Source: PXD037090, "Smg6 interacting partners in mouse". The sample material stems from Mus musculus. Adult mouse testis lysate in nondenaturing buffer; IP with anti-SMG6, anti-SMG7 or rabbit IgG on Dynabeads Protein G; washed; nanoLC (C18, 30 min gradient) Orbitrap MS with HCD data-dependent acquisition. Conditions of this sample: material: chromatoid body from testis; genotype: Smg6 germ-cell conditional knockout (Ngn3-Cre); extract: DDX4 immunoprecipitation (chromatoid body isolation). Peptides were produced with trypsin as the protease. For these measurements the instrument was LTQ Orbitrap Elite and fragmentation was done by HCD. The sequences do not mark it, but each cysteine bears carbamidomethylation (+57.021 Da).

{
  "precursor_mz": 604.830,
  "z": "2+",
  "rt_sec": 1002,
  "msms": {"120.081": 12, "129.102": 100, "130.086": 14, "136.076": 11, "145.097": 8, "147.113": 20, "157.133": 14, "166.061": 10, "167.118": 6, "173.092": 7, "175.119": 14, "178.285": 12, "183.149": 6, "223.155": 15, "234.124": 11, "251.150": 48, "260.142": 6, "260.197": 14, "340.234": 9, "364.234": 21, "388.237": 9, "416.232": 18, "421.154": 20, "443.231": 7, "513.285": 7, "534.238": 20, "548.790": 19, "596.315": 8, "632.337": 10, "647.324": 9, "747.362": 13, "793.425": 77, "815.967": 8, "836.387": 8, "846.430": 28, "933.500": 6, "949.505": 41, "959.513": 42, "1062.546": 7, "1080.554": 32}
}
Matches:
#1 KMGVPYCIIK (99%)
PTMs: only the fixed ones; Calculated mass: 1207.6457 Da; Cleavages seen: 6 of 9; Measured neutral mass: 1207.645 Da; Order taken from the database: G3-V4, Y6-I8
Ion assignments:
147.113  y1
260.197  y2
793.425  y6
1080.554  y9
260.142  b2
416.232  b4
513.285  b5
1062.546  b9
129.102  y1-18
130.086  y1-17
388.237  a4
596.315  prec-17^2+
421.154  internal PYC
534.238  internal PYCI
647.324  internal PYCII
136.076  Imm-Y
Probable co-eluting peptide: IHLVDLAGSER, charge 2, m/z 605.33; its peaks: y1 175.119, b2 251.150, b3 364.234, y6 632.337, y7 747.362, y8 846.430, y9 959.513